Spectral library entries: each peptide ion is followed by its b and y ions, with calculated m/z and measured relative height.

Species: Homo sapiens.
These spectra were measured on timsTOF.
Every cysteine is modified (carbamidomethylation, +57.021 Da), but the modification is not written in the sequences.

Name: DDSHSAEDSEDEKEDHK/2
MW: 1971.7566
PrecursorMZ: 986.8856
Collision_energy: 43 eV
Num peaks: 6
284.1717 100 y2
455.1521 48 b4
613.2213 72 b6
785.3788 39 y6
1116.4803 15 y9
1518.6190 50 y13

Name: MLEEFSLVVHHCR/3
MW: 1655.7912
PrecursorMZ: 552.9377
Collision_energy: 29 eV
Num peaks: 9
472.2085 54 y3
504.2638 46 y8(2+)
593.3022 50 b10(2+)
609.2674 31 y4
708.3358 52 y5
763.3826 59 y12(2+)
807.4042 6 y6
920.4883 25 y7
1007.5203 100 y8

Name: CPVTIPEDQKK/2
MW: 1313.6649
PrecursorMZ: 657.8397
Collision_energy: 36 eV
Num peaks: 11
357.1591 37 b3
458.2068 34 b4
518.2933 37 y4
571.2908 94 b5
647.3359 29 y5
744.3887 100 y6
857.4727 28 y7
912.4131 15 b8
958.5204 51 y8
1057.5887 46 y9
1154.6416 13 y10

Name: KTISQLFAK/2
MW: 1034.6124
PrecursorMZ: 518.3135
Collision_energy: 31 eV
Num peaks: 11
218.1499 23 y2
343.2340 34 b3
365.2183 38 y3
478.3024 22 y4
558.3246 37 b5
606.3610 40 y5
671.4086 62 b6
693.3930 100 y6
806.4771 34 y7
818.4771 16 b7
907.5247 37 y8

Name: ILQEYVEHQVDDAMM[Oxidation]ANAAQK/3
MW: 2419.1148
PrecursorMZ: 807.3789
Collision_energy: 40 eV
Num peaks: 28
227.1754 42 b2
275.1714 47 y2
346.2085 45 y3
355.2340 28 b3
417.2456 55 y4
440.7044 32 y8(2+)
484.2766 49 b4
531.2885 35 y5
570.7878 38 b9(2+)
602.3256 17 y6
647.3399 13 b5
746.4083 36 b6
749.3610 48 y7
770.8676 42 b13(2+)
773.3428 49 y14(2+)
875.4509 27 b7
880.4016 48 y8
887.3984 31 y16(2+)
951.4387 36 y9
968.9301 100 y17(2+)
1002.4455 20 b17(2+)
1033.4513 31 y18(2+)
1066.4656 40 y10
1097.4806 36 y19(2+)
1154.0226 45 y20(2+)
1181.4926 31 y11
1239.6368 42 b10
1280.5609 41 y12

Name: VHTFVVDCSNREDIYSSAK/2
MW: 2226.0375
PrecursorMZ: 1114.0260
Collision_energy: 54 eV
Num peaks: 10
305.1819 52 y3
338.1823 68 b3
392.2140 100 y4
555.2773 23 y5
584.3191 65 b5
668.3614 9 y6
683.3875 66 b6
798.4145 36 b7
912.4309 65 y8
1429.6376 13 y12

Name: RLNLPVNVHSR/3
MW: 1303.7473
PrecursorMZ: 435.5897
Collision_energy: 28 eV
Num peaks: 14
262.1510 36 y2
270.1924 44 b2
356.1985 49 y6(2+)
384.2354 80 b3
399.2099 43 y3
497.3194 100 b4
498.2783 50 y4
522.3091 21 b9(2+)
612.3212 28 y5
693.4406 11 b6
711.3896 26 y6
807.4835 31 b7
808.4424 55 y7
921.5265 37 y8